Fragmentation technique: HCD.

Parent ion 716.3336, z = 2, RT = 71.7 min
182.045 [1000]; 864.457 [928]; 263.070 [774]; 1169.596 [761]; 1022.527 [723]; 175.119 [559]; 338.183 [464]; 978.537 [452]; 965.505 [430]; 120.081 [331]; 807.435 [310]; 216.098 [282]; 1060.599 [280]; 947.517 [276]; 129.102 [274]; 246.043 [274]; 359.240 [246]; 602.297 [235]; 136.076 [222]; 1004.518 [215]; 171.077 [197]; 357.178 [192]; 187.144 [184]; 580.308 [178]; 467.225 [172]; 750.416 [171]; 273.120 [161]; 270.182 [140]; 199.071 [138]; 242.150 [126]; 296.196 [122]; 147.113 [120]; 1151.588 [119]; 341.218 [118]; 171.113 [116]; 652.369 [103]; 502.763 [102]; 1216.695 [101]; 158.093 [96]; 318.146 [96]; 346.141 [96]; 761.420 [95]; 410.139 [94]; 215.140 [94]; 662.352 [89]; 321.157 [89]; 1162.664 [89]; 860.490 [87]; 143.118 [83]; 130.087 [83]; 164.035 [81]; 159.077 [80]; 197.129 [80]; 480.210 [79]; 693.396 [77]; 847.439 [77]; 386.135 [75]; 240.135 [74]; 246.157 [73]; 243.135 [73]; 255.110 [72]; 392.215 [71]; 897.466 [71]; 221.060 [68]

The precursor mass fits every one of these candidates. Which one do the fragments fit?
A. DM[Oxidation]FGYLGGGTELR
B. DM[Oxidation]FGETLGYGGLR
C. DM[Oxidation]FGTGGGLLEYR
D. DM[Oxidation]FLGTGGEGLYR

It is C, DM[Oxidation]FGTGGGLLEYR. Tally of matched b and y ions: 6 for A, 6 for B, 13 for C and 6 for D.

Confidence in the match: 99%
Ion assignments:
120.081: Imm-F
136.076: Imm-Y
143.118: GL-CO internal
158.093: y1-NH3+
159.077: GT internal
171.113: GL internal
175.119: y1+
199.071: b2-CH4SO+
215.140: LE-CO internal
216.098: GTG internal
243.135: LE internal
263.070: b2+
273.120: GTGG internal
321.157: y2-NH3+
338.183: y2+
341.218: GGLL internal
346.141: b3-CH4SO+
410.139: b3+
467.225: y3+
502.763: y10-H2O++
580.308: y4+
693.396: y5+
750.416: y6+
807.435: y7+
847.439: y8-NH3+
864.457: y8+
965.505: y9+
1004.518: y10-H2O+
1022.527: y10+
1151.588: y11-H2O+
1169.596: y11+